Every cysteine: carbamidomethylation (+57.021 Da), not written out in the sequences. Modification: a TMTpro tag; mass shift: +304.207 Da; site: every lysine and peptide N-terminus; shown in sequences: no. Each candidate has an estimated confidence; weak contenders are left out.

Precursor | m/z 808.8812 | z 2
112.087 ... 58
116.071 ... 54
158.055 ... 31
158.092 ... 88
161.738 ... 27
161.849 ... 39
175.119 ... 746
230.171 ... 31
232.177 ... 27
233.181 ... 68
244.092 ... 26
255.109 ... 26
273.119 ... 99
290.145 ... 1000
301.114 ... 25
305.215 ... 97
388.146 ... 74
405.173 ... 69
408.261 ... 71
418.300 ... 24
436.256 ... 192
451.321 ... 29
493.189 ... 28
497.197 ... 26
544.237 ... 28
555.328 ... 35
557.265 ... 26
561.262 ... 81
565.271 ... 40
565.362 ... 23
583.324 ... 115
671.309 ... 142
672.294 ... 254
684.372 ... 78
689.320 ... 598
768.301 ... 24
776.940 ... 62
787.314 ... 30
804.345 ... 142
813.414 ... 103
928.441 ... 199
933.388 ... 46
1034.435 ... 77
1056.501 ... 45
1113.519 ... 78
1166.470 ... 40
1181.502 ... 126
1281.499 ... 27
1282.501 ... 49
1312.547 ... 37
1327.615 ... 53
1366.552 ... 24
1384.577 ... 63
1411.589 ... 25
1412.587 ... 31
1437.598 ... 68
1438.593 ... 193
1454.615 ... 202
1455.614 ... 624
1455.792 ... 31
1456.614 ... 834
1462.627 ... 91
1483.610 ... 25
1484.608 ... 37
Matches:
1. MFTEDQGVDDR, probability 99%
Cleavages seen: 10 of 10; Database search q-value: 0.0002; Protein: Nuclear autoantigen Sp-100 (SP100, P23497); Position in protein: 37-47; Species: Homo sapiens; Neutral mass: 1615.748 Da; Order taken from the database: none
Fragment ions: 290.145 = y2, 175.119 = y1, 689.320 = y6, 672.294 = y6-NH3, 928.441 = b5, 436.256 = b1, 804.345 = y7, 671.309 = y6-H2O, 1181.502 = y10, 583.324 = b2, 813.414 = b4, 273.119 = y2-NH3, 305.215 = tag ion, 158.092 = y1-NH3, 561.262 = y5, 1113.519 = b7, 684.372 = b3, 1034.435 = y9, 388.146 = y3-NH3, 408.261 = a1, 405.173 = y3, 112.087 = imm(R-NH3), 1327.615 = b9, 933.388 = y8, 1056.501 = b6, 555.328 = a2, 787.314 = y7-NH3, 493.189 = FTED internal, 544.237 = y5-NH3, 244.092 = DQ internal, 301.114 = DQG internal

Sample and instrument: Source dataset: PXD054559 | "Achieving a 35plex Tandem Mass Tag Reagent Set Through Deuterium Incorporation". The sample originates from Homo sapiens. The sample: material: cells. Digestion of the proteins employed trypsin. These are HCD spectra.